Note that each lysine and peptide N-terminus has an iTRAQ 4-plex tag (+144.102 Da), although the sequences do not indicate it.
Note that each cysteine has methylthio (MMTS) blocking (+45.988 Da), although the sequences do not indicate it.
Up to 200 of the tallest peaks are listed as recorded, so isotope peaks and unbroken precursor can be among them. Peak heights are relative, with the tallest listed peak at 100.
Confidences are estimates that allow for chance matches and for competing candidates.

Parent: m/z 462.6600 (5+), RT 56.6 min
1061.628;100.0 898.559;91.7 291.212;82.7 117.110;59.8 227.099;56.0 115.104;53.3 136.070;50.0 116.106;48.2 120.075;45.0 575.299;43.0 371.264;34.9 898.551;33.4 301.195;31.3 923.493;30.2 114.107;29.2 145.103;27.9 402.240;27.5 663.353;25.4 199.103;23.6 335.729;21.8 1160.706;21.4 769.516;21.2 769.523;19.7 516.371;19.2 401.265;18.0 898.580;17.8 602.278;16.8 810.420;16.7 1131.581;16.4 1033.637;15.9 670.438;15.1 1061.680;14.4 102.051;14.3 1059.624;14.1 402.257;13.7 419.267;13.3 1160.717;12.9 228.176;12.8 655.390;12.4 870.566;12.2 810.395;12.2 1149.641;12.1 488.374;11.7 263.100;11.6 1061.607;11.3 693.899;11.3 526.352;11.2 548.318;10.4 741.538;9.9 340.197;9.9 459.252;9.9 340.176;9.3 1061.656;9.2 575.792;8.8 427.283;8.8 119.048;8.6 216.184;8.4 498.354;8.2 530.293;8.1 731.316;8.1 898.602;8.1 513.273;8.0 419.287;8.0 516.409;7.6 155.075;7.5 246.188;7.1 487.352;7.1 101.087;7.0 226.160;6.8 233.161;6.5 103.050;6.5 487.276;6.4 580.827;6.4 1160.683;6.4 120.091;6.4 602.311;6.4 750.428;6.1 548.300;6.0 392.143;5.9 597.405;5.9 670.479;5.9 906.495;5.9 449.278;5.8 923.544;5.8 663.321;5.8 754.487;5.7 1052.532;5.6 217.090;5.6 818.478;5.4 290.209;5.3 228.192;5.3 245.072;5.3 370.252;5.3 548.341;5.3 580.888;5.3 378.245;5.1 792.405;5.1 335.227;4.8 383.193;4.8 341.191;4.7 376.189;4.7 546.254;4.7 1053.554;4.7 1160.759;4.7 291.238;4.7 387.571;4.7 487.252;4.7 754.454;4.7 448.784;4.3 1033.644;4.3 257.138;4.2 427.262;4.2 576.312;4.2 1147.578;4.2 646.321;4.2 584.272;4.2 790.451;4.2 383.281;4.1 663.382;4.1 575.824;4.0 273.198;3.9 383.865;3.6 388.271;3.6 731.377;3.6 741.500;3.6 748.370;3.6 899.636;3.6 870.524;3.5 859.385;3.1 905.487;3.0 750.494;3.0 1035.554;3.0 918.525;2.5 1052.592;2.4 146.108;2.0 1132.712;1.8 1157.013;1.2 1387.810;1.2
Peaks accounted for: 291.212 = y1; 419.267 = y2; 548.318 = y3; 663.353 = y4; 810.420 = y5; 923.493 = y6; 1052.532 = y7; 575.299 = y8^2+; 340.176 = y13^5+; 516.371 = b2; 670.438 = b4; 335.729 = b4^2+; 769.516 = b5; 898.559 = b6; 1061.628 = b7; 1160.683 = b8; 693.899 = b10^2+; 750.428 = b11^2+; 401.265 = y2-H2O; 402.240 = y2-NH3; 646.321 = y4-NH3; 792.405 = y5-H2O; 905.487 = y6-H2O; 1131.581 = y8-H2O; 498.354 = b2-H2O; 216.184 = a1; 488.374 = a2; 870.566 = a6; 459.252 = p-NH3^5+; 383.193 = PGVE internal; 392.143 = FDE internal; 487.252 = PELF internal; 546.254 = PGVEY internal; 602.278 = PELFD internal; 114.107 = reporter; 115.104 = reporter; 116.106 = reporter; 117.110 = reporter
Hits:
1) VKPGVEYVPELFDEQK (firm)
Mass error: -1.9 ppm | Bonds covered: 14 of 15 | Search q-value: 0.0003 | Measured neutral mass: 2308.264 Da | Order not shown by the fragments: V1-K2

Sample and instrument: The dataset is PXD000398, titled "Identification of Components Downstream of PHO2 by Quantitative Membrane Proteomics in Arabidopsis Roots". The sample material stems from Arabidopsis thaliana. Recorded for this sample: material: root; fraction: SCX fraction 48. Enzymatic digestion was performed using trypsin. Data acquired on TripleTOF 5600.